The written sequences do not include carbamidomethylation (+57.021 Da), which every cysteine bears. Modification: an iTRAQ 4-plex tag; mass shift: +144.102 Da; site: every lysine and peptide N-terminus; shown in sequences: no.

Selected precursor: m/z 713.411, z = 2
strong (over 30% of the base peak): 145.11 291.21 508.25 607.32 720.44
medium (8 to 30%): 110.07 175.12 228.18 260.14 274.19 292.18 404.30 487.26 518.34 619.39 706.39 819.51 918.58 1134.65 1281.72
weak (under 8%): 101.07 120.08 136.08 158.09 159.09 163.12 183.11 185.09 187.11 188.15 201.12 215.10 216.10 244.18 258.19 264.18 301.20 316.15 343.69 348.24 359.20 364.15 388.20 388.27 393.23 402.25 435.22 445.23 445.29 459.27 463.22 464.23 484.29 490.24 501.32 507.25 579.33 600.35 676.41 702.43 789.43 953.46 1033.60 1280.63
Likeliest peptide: FTDVVTTNLK, 0.99
Explained intensity: 72%; Bond coverage: 9 of 9; Measured neutral mass: 1424.807 Da; Peptide ends: one end was not made by the enzyme; Order taken from the database: none
Assignments:
120.08,imm F
145.11,tag ion
183.11,internal VT-18
187.11,internal DV-28
201.12,internal VT
215.10,internal DV
216.10,internal TN
264.18,a1
274.19,y1-17
291.21,y1
292.18,b1
316.15,internal TDV
393.23,b2
404.30,y2
490.24,b3-18
501.32,y3-17
508.25,b3
518.34,y3
579.33,a4
607.32,b4
619.39,y4
702.43,y5-18
706.39,b5
720.44,y5
789.43,b6-18
819.51,y6
918.58,y7
1033.60,y8
1134.65,y9

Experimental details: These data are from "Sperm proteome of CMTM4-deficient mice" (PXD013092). Sample from Mus musculus. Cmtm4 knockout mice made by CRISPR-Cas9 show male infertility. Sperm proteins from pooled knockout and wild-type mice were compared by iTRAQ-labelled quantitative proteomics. Experimental condition: material: sperm; itraq mix: Cmtm4 knockout and wild type. The sample was digested using trypsin. These spectra were measured on Q Exactive.